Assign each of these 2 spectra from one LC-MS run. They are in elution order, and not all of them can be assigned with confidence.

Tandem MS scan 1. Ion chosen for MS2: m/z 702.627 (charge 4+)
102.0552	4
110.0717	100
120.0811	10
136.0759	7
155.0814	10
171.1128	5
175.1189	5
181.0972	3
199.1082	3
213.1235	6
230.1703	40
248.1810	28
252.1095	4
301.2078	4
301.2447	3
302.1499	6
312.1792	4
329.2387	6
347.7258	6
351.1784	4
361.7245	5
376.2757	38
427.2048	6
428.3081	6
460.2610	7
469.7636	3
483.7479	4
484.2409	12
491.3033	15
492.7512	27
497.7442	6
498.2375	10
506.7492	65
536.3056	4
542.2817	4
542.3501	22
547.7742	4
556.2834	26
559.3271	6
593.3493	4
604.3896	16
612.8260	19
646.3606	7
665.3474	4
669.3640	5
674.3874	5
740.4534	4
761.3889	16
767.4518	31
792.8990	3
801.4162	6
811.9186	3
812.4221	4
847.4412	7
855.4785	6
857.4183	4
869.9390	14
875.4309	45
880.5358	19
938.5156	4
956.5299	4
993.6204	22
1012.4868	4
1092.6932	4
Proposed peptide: no reliable match

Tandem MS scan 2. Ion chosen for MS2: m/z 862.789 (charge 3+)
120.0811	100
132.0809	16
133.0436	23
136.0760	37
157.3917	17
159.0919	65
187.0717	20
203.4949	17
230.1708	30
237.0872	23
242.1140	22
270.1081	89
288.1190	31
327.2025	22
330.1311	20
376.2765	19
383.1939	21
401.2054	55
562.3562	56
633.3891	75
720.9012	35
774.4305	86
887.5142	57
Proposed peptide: not identified

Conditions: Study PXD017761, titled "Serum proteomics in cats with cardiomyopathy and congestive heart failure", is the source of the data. Sample origin: Felis catus. The study looks for serum protein biomarkers of feline primary cardiomyopathy with congestive heart failure. Serum from cats with cardiomyopathy and congestive heart failure, cats with asymptomatic cardiomyopathy and healthy cats was compared by TMT-based quantitative proteomics. Each run is a TMT sixplex pool of five samples plus a pooled internal standard. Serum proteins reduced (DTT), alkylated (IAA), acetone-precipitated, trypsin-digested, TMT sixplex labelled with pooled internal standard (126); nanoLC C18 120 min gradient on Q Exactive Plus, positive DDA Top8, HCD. The sample: material: serum. Peptides were generated by digestion with trypsin.